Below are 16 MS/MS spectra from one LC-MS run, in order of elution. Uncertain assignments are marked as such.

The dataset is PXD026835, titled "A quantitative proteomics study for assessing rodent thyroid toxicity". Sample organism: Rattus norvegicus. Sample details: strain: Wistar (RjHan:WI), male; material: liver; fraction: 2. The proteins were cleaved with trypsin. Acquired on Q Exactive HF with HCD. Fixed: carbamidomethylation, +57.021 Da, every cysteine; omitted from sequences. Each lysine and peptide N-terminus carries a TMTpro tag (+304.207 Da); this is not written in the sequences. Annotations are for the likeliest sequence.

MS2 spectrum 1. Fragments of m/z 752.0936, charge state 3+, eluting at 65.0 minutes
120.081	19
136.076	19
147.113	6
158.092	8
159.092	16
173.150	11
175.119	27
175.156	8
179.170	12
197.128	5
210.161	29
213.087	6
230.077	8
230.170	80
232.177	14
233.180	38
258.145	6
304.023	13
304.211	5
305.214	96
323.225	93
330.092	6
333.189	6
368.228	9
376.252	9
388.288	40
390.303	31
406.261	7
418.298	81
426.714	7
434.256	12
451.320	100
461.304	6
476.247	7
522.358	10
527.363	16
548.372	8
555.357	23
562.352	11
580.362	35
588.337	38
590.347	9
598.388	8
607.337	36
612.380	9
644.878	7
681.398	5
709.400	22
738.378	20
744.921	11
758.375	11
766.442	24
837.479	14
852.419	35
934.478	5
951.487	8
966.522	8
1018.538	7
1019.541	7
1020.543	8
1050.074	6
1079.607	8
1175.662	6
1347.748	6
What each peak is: -
Peptide: no reliable match

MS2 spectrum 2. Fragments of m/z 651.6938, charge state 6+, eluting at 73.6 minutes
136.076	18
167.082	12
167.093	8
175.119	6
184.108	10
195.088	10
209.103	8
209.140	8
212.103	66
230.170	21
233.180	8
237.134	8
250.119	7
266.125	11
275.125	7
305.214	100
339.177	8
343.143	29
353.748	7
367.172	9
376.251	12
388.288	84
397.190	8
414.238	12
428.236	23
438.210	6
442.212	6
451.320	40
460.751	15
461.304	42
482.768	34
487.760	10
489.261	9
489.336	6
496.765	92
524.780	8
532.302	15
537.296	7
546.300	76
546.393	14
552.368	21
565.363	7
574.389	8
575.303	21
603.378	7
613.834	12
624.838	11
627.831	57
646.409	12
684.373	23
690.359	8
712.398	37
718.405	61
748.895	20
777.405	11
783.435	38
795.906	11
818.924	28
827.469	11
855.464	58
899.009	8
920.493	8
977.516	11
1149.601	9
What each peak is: {"305.21": "whole tag", "496.77": "b6(2+)", "546.30": "b7(2+)", "212.10": "int(PN)", "718.41": "b4", "855.46": "b5", "627.83": "b8(2+)", "451.32": "y1", "783.44": "y4", "712.40": "y3", "343.14": "int(PNM)", "818.92": "b12-H2O(2+)", "684.37": "b9(2+)", "428.24": "b5(2+)", "552.37": "y2", "575.30": "y8(2+)", "748.90": "b10(2+)", "136.08": "imm(Y)", "460.75": "y5(2+)", "546.39": "int(LK)", "376.25": "b1", "624.84": "y9(2+)", "777.41": "b11(2+)", "266.13": "int(AGH)", "795.91": "y12(2+)", "827.47": "a5", "977.52": "y6", "195.09": "int(GH)", "184.11": "int(PN-CO)", "487.76": "b6-H2O(2+)", "367.17": "int(TAGH)", "1149.60": "y8", "489.26": "y6(2+)", "524.78": "y7(2+)", "167.09": "int(GH-CO)", "209.10": "int(HA)", "237.13": "int(HV)", "209.14": "int(HV-CO)", "690.36": "y10(2+)", "920.49": "y5", "603.38": "b3", "275.13": "int(HH)", "537.30": "b7-H2O(2+)", "489.34": "b2", "442.21": "int(PNMV)"}
Peptide: ALNDHHVYLEGTLLKPNMVTAGHACTK picked at isotope +2 (99%)
Chemical formula: C154[13C]21H283N41[15N]6O48S2
Protein's organism: Rattus norvegicus

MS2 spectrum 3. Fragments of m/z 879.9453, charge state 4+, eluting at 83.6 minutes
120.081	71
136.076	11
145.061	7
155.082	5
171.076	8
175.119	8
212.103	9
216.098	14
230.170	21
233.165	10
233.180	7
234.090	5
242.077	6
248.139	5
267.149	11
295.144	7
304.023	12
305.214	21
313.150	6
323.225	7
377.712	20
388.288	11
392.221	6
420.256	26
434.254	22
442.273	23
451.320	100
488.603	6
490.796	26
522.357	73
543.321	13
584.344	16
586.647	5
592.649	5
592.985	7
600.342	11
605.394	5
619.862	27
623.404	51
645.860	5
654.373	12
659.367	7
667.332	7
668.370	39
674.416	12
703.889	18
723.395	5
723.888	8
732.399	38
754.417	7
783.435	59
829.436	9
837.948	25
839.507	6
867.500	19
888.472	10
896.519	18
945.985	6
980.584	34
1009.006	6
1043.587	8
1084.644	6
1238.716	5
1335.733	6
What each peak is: {"120.08": "imm(F)", "623.40": "y3", "980.58": "b7", "490.80": "b7(2+)", "442.27": "b1", "434.25": "b6(2+)", "305.21": "whole tag", "377.71": "b5(2+)", "867.50": "b6", "543.32": "b2", "600.34": "b3", "212.10": "int(GPG)", "754.42": "b5", "1335.73": "b11-CH4SO", "313.15": "int(PNT)", "839.51": "a6", "605.39": "y3-H2O"}
Peptide: HTGPGILSM[Oxidation]ANAGPNTNGSQFFICTAKT (70%)

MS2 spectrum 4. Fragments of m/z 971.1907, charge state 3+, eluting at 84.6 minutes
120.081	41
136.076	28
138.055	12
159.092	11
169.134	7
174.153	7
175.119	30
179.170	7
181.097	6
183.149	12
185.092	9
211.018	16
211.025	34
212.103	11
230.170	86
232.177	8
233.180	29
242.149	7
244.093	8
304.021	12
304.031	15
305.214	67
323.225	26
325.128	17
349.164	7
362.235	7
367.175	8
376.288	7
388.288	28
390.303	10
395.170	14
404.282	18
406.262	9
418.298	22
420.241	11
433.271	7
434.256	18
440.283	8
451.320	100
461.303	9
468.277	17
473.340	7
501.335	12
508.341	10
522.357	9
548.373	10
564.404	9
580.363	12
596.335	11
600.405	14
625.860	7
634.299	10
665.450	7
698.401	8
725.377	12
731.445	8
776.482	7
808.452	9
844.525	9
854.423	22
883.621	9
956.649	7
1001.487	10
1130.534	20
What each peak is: {"451.32": "y1", "305.21": "whole tag", "120.08": "imm(F)", "136.08": "imm(Y)", "854.42": "b4", "1130.53": "b6", "468.28": "b1", "725.38": "b3", "596.34": "b2", "634.30": "b7(2+)", "1001.49": "b5", "883.62": "y2", "440.28": "a1"}
Peptide: YQEEFEHFQQELDKK picked at isotope +1 (98%)
Chemical formula: C114[13C]21H203N25[15N]6O39
Protein's organism: Rattus norvegicus

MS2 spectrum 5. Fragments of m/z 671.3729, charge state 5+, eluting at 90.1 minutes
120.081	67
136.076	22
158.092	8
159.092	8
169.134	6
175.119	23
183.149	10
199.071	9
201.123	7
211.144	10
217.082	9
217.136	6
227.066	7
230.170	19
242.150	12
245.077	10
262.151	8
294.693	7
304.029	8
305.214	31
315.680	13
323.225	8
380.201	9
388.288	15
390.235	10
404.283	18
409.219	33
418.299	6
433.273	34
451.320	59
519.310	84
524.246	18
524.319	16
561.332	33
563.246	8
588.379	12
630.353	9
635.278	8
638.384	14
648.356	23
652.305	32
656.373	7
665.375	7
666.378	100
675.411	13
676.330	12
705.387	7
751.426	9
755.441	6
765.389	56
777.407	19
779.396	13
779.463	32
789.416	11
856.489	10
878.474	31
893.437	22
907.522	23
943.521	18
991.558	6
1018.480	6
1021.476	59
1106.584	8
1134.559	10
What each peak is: {"666.38": "b3", "519.31": "b2", "120.08": "imm(F)", "451.32": "y1", "779.46": "b4", "305.21": "whole tag", "907.52": "b5", "404.28": "b1", "638.38": "a3", "675.41": "y3", "588.38": "y2", "294.69": "y2(2+)"}
Peptide: VDFLQLMLNAHNNSKDEVSHK picked at isotope +1 (90%)
Chemical formula: C129[13C]21H242N34[15N]6O43S
Protein's organism: Rattus norvegicus

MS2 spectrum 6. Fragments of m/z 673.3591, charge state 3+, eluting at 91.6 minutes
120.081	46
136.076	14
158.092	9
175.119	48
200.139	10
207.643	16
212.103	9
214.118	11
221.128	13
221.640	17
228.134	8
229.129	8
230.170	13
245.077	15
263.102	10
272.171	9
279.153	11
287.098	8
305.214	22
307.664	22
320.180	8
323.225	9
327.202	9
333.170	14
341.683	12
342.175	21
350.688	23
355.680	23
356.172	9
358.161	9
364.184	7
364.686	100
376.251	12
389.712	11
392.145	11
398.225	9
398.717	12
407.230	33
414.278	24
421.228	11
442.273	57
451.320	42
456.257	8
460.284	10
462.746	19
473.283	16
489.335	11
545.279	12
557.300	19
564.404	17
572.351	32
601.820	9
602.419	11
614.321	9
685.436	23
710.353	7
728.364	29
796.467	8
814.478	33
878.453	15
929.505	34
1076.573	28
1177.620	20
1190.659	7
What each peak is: {"364.69": "b4(2+)", "442.27": "b1", "175.12": "y1", "120.08": "imm(F)", "929.51": "y8", "814.48": "y7", "572.35": "y5", "728.36": "b4", "1076.57": "y9", "414.28": "a1", "355.68": "b4-H2O(2+)", "685.44": "y6", "305.21": "whole tag", "307.66": "b3(2+)", "1177.62": "y10", "557.30": "b2", "462.75": "b6-H2O(2+)", "221.64": "b1(2+)", "473.28": "y4", "878.45": "b13-NH3(2+)", "245.08": "int(DE)", "214.12": "int(VN)", "279.15": "b2(2+)", "421.23": "b5(2+)", "392.15": "int(FDE)", "200.14": "int(NI-CO)", "263.10": "int(FD)", "327.20": "int(IVN)", "614.32": "b3", "158.09": "y1-NH3", "358.16": "int(DEI)", "356.17": "b4-NH3(2+)", "456.26": "y4-NH3", "228.13": "int(NI)", "287.10": "int(N[Deamidated]GN)", "229.13": "y2-NH3", "796.47": "y7-H2O", "710.35": "b4-H2O"}
Peptide: HN[Deamidated]GNITFDEIVNIAR (99%)
Chemical formula: C82[13C]7H141N23[15N]2O28
Mass error: +0.1 ppm

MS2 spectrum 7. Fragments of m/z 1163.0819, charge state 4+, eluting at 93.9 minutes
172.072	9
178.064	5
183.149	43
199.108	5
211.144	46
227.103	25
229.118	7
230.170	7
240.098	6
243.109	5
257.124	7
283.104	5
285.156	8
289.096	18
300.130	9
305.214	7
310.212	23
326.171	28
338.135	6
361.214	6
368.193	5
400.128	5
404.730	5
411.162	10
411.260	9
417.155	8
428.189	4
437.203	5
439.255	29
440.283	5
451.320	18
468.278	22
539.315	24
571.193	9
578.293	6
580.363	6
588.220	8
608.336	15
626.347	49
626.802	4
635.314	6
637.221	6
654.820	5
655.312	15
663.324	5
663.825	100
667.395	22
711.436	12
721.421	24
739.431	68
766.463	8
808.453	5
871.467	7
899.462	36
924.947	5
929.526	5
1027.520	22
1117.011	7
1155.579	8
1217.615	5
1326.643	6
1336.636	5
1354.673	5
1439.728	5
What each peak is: {"739.43": "b4", "626.35": "b3", "211.14": "int(PI)", "183.15": "int(PI-CO)", "899.46": "b5", "439.26": "int(PIVE)", "326.17": "int(VEP)", "227.10": "int(EP)", "539.32": "b2", "721.42": "b4-H2O", "310.21": "int(LVP)", "667.40": "y3", "468.28": "b1", "1027.52": "b6", "289.10": "int(CQ)", "451.32": "y1", "655.31": "y13(3+)", "608.34": "b3-H2O", "711.44": "a4", "300.13": "int(QNG)", "172.07": "int(NG)", "285.16": "int(NGL)", "766.46": "y4", "1155.58": "b7", "417.16": "int(CQQ)", "305.21": "whole tag", "1117.01": "y16(2+)", "257.12": "int(QQ)", "871.47": "a5", "229.12": "int(VE)", "580.36": "y2", "1326.64": "b9", "637.22": "int(PDGDHD)", "929.53": "y5", "243.11": "int(QN)", "1354.67": "y8", "199.11": "int(EP-CO)", "1439.73": "b10", "1217.62": "y7", "440.28": "a1", "924.95": "y12(2+)", "428.19": "int(QQNG)"}
Peptide: YASICQQNGLVPIVEPEVLPDGDHDLEHCQYVSEK picked at isotope +2 (99%)
Chemical formula: C191[13C]14H318N48[15N]4O66S2
Protein's organism: Rattus norvegicus

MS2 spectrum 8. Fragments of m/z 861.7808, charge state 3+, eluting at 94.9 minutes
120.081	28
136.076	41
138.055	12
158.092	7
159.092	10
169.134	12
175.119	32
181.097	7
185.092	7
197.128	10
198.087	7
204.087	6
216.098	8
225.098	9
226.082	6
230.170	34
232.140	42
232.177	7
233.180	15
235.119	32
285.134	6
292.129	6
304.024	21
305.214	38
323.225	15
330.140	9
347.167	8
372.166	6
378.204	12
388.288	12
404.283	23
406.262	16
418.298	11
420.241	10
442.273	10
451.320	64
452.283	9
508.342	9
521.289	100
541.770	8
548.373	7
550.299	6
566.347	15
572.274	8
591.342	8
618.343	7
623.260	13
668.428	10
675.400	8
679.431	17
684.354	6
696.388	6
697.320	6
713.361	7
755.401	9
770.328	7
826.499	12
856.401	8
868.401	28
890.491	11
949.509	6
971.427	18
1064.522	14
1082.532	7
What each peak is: {"521.29": "b2", "451.32": "y1", "305.21": "whole tag", "120.08": "imm(F)", "679.43": "y3", "406.26": "b1", "566.35": "y2", "623.26": "int(PHLCD)", "378.20": "b4(2+)", "826.50": "y4", "755.40": "b4", "572.27": "b7(2+)", "618.34": "b3", "770.33": "int(PHLCDF)", "372.17": "int(SHF)"}
Peptide: TDPHLCDFLESHFLDK picked at isotope +1 (99%)
Chemical formula: C104[13C]14H178N24[15N]4O34S

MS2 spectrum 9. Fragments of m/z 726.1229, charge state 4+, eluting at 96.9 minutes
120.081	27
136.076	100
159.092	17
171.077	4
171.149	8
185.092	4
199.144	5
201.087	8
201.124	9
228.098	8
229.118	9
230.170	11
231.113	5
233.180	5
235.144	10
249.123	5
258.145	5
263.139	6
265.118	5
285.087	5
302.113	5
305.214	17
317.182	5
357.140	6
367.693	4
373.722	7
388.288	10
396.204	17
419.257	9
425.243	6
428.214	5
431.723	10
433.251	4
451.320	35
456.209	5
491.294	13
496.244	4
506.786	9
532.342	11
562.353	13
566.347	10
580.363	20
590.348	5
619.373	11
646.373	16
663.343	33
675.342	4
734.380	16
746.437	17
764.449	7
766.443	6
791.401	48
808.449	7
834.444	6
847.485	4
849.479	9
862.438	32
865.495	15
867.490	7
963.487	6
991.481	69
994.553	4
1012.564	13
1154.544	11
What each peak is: {"136.08": "imm(Y)", "991.48": "b7", "791.40": "b5", "451.32": "y1", "663.34": "b3", "862.44": "b6", "120.08": "imm(F)", "580.36": "y2", "159.09": "imm(W)", "305.21": "whole tag", "734.38": "b4", "562.35": "y2-H2O", "491.29": "b1", "1154.54": "b8", "235.14": "int(YV-CO)", "201.12": "int(VE-CO)", "229.12": "int(VE)", "171.15": "int(VV-CO)", "201.09": "int(AE)", "963.49": "a7", "834.44": "a6", "263.14": "int(YV)", "231.11": "int(FT-H2O)", "199.14": "int(VV)", "249.12": "int(FT)"}
Peptide: WGDAGAEYVVESTGIFTTMEK picked at isotope +2 (50%)

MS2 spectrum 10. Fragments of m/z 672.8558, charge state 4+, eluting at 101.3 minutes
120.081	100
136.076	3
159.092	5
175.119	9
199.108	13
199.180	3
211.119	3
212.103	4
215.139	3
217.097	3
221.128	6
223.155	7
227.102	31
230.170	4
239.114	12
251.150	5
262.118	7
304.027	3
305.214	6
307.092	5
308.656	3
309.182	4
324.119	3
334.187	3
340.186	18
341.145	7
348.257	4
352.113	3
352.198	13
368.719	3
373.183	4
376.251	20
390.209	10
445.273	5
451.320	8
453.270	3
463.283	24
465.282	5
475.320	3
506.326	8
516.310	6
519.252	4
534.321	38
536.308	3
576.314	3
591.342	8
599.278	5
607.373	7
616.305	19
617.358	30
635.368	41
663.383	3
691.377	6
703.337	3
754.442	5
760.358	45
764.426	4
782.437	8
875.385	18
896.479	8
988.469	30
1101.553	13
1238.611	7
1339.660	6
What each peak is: {"120.08": "imm(F)", "760.36": "y7", "635.37": "b4", "534.32": "b3", "227.10": "int(PE)", "617.36": "b4-H2O", "988.47": "y9", "463.28": "b2", "376.25": "b1", "616.31": "y5", "340.19": "int(PEL)", "875.39": "y8", "1101.55": "y10", "352.20": "int(ITH)", "199.11": "int(PE-CO)", "239.11": "int(TH)", "390.21": "y3", "175.12": "y1", "506.33": "a3", "782.44": "b5", "896.48": "b6", "262.12": "int(FN)", "1238.61": "y11", "607.37": "a4", "223.16": "int(HI-CO)", "341.15": "int(NPE)", "691.38": "int(PELITH)", "305.21": "whole tag", "1339.66": "y12", "516.31": "b3-H2O", "465.28": "int(LITH)", "599.28": "y5-NH3", "445.27": "b2-H2O", "251.15": "int(HI)", "754.44": "a5", "212.10": "int(NP)", "764.43": "b5-H2O", "519.25": "y4", "348.26": "a1", "373.18": "y3-NH3", "703.34": "y6", "453.27": "int(PELI)", "215.14": "int(IT)", "211.12": "int(TH-CO)", "334.19": "int(ITH-H2O)", "308.66": "y5(2+)"}
Peptide: ASATFNPELITHILDGSPENTR picked at isotope +1 (99%)
Chemical formula: C111[13C]7H188N30[15N]2O39
Protein's organism: Rattus norvegicus

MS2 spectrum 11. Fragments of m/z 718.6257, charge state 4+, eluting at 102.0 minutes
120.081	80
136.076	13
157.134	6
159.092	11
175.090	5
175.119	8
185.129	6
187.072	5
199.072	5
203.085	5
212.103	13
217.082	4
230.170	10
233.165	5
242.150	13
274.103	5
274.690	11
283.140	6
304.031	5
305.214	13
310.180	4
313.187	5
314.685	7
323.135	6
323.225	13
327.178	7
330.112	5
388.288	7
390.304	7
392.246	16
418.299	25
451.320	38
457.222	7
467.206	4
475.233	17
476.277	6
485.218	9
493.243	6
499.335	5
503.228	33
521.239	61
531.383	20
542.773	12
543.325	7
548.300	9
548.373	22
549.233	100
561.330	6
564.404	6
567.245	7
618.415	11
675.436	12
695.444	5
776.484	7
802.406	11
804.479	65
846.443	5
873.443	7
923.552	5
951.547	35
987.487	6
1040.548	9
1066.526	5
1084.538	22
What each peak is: {"120.08": "imm(F)", "804.48": "b5", "951.55": "b6", "418.30": "b1", "1084.54": "y11-CH4SO", "531.38": "b2", "305.21": "whole tag", "242.15": "int(IGA)", "675.44": "b4", "618.42": "b3", "802.41": "y8-CH4SO", "175.12": "y1", "873.44": "y9-CH4SO", "543.33": "y5-CH4SO", "776.48": "a5", "390.30": "a1", "283.14": "int(PNA)", "987.49": "y10-CH4SO", "923.55": "a6", "313.19": "int(GALA)", "274.10": "int(SGE)"}
Peptide: LISGEFIGALAMSEPNAGSDVVSM[Oxidation]R (30%); else LISGEFIGALAM[Oxidation]SEPNAGSDVVSMR (30%)
Too few site-determining ions to place the modification firmly.

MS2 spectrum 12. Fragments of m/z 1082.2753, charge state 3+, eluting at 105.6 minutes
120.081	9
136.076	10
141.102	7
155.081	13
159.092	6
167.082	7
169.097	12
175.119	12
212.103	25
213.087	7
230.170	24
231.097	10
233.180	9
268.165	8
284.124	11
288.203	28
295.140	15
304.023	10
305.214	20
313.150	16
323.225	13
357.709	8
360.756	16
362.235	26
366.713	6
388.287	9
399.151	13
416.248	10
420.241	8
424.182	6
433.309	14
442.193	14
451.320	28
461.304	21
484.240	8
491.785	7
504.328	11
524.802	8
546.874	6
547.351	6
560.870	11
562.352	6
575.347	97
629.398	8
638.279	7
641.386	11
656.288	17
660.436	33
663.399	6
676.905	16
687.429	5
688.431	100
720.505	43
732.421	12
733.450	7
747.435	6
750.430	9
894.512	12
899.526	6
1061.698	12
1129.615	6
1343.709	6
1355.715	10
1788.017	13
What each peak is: {"288.20": "y2", "305.21": "whole tag", "175.12": "y1", "560.87": "b5(2+)", "504.33": "b4(2+)", "1355.72": "y12", "629.40": "y5"}
Peptide: KGVNLPNTEVDLPGLSEQDLLDLR picked at isotope +1 (85%)
Chemical formula: C130[13C]14H241N33[15N]4O46
Protein's organism: Rattus norvegicus

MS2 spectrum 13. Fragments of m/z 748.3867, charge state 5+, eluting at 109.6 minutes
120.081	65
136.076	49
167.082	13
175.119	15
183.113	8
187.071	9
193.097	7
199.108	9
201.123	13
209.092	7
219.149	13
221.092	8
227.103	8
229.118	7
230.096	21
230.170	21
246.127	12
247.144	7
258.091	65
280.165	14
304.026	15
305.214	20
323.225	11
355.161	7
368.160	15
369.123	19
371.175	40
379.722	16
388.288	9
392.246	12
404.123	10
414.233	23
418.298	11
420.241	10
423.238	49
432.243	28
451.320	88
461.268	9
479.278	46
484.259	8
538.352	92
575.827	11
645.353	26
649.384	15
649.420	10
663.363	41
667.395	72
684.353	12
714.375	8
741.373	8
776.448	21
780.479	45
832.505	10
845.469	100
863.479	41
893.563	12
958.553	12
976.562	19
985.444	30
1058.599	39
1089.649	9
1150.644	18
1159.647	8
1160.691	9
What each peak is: {"845.47": "b6-H2O", "538.35": "y2", "451.32": "y1", "667.40": "y3", "120.08": "imm(F)", "258.09": "int(PC)", "136.08": "imm(Y)", "479.28": "b2", "780.48": "y4", "663.36": "b4", "863.48": "b6", "371.18": "int(PCI)", "645.35": "b4-H2O", "776.45": "b5", "230.10": "int(PC-CO)", "305.21": "whole tag", "976.56": "b7", "1150.64": "y7", "649.38": "y3-H2O", "368.16": "int(GYF)", "219.15": "int(FV-CO)", "201.12": "int(SL)", "958.55": "b7-H2O", "392.25": "b1", "893.56": "y5", "575.83": "y7(2+)", "404.12": "int(CNE)", "1160.69": "b9", "461.27": "b2-H2O", "199.11": "int(EP-CO)", "1089.65": "b8", "227.10": "int(EP)", "183.11": "int(SL-H2O)", "484.26": "int(PCII)", "221.09": "int(GY)", "229.12": "int(VE)", "209.09": "int(EP-H2O)", "193.10": "int(GY-CO)", "247.14": "int(FV)"}
Peptide: SSPSLSILAGGQCNESVGYFVEPCIIESK picked at isotope +1 (90%); else SSPSLSILAGGQCN[Deamidated]ESVGYFVEPCIIESK (5%)
The 1 Da shift has two readings: isotope or deamidation.
Chemical formula: C151[13C]14H264N36[15N]4O53S2

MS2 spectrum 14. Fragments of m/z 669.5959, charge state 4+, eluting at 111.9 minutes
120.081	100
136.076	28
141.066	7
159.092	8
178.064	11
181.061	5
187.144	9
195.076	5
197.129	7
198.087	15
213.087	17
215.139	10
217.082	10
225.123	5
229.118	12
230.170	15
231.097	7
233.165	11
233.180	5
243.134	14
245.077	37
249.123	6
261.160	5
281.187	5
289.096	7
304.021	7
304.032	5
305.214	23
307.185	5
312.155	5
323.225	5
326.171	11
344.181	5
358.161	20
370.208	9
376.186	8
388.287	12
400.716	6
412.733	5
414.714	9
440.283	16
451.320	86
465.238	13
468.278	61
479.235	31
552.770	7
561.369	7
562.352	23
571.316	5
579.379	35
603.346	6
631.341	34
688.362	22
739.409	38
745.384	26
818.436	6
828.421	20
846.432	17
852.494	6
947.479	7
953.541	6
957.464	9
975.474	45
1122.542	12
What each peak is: {"120.08": "imm(F)", "451.32": "y1", "468.28": "b1", "975.47": "b6", "739.41": "y3", "245.08": "int(DE)", "579.38": "y2", "631.34": "b2", "136.08": "imm(Y)", "745.38": "b4", "562.35": "y2-NH3", "305.21": "whole tag", "688.36": "b3", "828.42": "b5-H2O", "358.16": "int(IDE)", "213.09": "int(TE-H2O)", "846.43": "b5", "440.28": "a1", "243.13": "int(EL)", "229.12": "int(ID)", "1122.54": "b7", "326.17": "int(LET-H2O)", "233.17": "int(FI-CO)", "215.14": "int(TL)", "217.08": "int(DE-CO)", "957.46": "b6-H2O", "370.21": "y3(2+)", "187.14": "int(TL-CO)", "376.19": "int(FID)", "231.10": "int(TE)", "197.13": "int(TL-H2O)", "561.37": "y2-H2O", "947.48": "a6", "289.10": "int(CQ)", "953.54": "y5", "818.44": "a5", "603.35": "a2", "852.49": "y4", "225.12": "int(EL-H2O)", "261.16": "int(FI)", "344.18": "int(LET)"}
Peptide: YYGGTEFIDELETLCQK picked at isotope +1 (99%)
Chemical formula: C108[13C]14H186N22[15N]4O38S
Protein's organism: Rattus norvegicus

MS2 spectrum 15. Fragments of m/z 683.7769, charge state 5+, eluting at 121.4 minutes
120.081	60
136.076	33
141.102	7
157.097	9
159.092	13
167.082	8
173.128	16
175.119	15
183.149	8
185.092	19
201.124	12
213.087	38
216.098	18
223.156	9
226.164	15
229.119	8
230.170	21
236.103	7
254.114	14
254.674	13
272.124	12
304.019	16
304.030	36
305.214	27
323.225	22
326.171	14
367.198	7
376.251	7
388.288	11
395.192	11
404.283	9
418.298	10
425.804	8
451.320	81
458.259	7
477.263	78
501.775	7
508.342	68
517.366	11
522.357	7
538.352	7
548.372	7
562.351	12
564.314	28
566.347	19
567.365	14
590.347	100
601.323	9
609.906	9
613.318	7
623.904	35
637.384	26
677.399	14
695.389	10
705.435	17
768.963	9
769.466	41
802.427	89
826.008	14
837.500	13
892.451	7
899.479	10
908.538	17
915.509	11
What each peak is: {"590.35": "b3", "802.43": "b5", "451.32": "y1", "477.26": "b2", "508.34": "y2", "305.21": "whole tag", "637.38": "y3", "908.54": "y6", "226.16": "y1(2+)", "254.11": "int(PSS-H2O)", "326.17": "int(DIP)", "254.67": "y2(2+)", "837.50": "y5", "272.12": "int(PSS)", "562.35": "a3", "915.51": "b6", "613.32": "int(PSSLLD)"}
Peptide: GDIPDLSQAPSSLLDALEQHLASLEGK picked at isotope +2 (90%)
Chemical formula: C137[13C]14H248N34[15N]4O50
Protein's organism: Rattus norvegicus

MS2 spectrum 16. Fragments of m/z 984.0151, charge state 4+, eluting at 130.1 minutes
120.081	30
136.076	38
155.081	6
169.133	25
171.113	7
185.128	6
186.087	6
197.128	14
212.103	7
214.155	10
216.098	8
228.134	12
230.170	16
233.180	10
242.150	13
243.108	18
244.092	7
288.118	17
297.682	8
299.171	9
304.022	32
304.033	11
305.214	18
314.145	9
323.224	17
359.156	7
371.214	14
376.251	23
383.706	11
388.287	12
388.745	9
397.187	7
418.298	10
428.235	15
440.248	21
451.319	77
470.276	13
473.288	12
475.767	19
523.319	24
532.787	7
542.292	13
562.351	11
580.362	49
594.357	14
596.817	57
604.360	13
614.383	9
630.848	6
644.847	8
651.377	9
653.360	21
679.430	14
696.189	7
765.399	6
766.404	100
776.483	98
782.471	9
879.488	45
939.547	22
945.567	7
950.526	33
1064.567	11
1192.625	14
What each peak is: {"451.32": "y1", "950.53": "b6", "120.08": "imm(F)", "305.21": "whole tag", "1192.63": "b9", "1064.57": "b7"}
Peptide: VFVGQDNGAVMEFHVSEDFNKM[Oxidation]NFIK picked at isotope +2 (40%); else VFVGQDNGAVM[Oxidation]EFHVSEDFNKMNFIK picked at isotope +2 (20%)
Too few site-determining ions to place the modification firmly.